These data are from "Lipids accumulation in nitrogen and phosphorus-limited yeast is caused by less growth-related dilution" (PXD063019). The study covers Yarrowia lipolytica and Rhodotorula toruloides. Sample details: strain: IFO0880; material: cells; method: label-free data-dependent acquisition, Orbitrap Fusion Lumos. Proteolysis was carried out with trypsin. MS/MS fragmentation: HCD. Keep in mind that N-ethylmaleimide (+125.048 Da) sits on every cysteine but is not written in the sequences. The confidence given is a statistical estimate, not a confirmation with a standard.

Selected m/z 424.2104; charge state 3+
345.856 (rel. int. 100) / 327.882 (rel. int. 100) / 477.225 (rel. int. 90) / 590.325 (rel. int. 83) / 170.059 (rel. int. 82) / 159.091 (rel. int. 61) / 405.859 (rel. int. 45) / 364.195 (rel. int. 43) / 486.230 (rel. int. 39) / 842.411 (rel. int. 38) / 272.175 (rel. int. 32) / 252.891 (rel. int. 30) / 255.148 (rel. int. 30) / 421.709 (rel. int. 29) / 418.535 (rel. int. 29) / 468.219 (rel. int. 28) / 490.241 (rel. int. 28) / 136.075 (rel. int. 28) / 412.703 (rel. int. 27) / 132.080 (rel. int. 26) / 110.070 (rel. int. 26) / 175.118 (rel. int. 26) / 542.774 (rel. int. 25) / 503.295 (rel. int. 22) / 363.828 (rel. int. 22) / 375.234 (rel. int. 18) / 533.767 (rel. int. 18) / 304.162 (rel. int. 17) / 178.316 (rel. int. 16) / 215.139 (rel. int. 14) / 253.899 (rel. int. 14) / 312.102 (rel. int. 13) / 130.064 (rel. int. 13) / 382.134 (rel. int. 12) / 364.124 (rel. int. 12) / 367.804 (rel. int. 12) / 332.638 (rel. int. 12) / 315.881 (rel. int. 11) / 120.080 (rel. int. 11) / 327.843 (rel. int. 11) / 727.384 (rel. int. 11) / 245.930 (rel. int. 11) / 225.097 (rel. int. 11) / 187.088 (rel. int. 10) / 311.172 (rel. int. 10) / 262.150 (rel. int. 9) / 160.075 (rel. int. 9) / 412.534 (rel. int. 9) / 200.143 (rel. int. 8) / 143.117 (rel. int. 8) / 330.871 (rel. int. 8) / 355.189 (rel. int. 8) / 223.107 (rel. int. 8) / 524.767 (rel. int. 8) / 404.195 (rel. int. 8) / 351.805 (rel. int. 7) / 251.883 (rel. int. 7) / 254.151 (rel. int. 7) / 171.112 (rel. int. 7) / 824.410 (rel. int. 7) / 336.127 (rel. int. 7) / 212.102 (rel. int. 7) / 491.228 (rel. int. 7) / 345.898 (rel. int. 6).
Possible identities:
* WIEN[+0.9840]HSQLSR - 0.99
Modified residues: deamidation on N4
Mass error: -0.7 ppm
Bond coverage: 9 of 9
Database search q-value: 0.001
Order not shown by the fragments: none
Annotated peaks:
110.070,H immonium
159.091,W immonium
175.118,y(1)
225.097,int. HS
262.150,y(2)
272.175,a(2)
332.638,b(5)-NH3++
355.189,y(6)-H2O++
364.124,int. EN[+0.9840]H-H2O
364.195,y(6)++
375.234,y(3)
382.134,int. EN[+0.9840]H
412.703,y(7)-H2O++
418.535,precursor-NH3+++
421.709,y(7)++
477.225,y(8)-H2O++
486.230,y(8)++
503.295,y(4)
533.767,y(9)-H2O++
542.774,y(9)++
590.325,y(5)
727.384,y(6)
842.411,y(7)